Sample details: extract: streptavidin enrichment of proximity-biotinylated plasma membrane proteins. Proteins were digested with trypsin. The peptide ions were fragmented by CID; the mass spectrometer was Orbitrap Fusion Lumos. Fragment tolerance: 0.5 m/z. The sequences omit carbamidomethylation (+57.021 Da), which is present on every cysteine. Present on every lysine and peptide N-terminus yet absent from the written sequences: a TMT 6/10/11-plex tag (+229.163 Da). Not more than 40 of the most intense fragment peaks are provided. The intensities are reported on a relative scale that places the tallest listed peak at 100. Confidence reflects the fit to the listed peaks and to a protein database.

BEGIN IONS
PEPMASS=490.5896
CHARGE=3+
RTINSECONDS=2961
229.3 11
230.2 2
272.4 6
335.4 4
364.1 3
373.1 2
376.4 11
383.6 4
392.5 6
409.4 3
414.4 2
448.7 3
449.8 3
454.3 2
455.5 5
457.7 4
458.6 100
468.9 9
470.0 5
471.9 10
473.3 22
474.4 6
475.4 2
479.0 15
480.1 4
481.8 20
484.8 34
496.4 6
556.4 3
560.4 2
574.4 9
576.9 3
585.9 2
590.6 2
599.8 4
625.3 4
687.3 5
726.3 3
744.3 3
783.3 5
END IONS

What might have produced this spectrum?
DGATLGTESHPR, probability 0.99

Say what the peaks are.
* 448.7 = y8++
* 473.3 = b3+
* 474.4 = b3+ M+1
* 479.0 = b8-H2O++
* 484.8 = precursor-H2O+++
* 496.4 = y4+
* 574.4 = b4+
* 599.8 = b10++
* 625.3 = y5+
* 687.3 = b5+
* 744.3 = b6+
* 783.3 = y7+

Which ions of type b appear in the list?
b3, b4, b5, b6 and b10.

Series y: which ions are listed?
y4, y5, y7 and y8.

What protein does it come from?
Protein sidekick-2 (SDK2, Q58EX2), residues 534 to 545.

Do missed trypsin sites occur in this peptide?
The peptide contains none.